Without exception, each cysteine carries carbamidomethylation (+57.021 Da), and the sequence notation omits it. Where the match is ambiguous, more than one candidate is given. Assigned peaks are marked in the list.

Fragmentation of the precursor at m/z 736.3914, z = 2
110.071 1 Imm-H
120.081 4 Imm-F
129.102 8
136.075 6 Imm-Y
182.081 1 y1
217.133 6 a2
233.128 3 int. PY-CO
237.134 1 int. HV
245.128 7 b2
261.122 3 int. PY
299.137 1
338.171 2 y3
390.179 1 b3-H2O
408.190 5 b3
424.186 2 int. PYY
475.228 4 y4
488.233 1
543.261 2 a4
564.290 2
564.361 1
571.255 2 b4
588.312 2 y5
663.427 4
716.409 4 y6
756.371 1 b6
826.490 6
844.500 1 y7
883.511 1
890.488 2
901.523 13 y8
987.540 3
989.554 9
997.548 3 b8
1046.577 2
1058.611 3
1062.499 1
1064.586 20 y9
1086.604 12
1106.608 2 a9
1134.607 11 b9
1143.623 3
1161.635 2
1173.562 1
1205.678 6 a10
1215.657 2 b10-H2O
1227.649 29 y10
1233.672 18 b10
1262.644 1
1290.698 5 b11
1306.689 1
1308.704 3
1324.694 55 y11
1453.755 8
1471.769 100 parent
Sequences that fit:
1. FPYYGKKLHVGY (prob. 99%)
Modified residues: none
Monoisotopic mass: 1470.7660 Da
Bond coverage: 11 of 11
Protein: Sodium/potassium-transporting ATPase subunit beta-3 (ATP1B3, P54709)
Protein positions: 215-226
Neutral mass: 1470.768 Da
Order not shown by the fragments: none

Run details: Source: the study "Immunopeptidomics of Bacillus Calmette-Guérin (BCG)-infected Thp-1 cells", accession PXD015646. Sample details: organism: Homo sapiens infected with Mycobacterium bovis BCG; strain: THP-1; material: macrophage-like cells (PMA-differentiated); treatment: infection with BCG-GFP; extract: HLA class I-bound peptides (W6/32 immunoprecipitation); fraction: pooled even HPLC fractions. These are peptides measured without any protease digest. MS used: Orbitrap Fusion Lumos.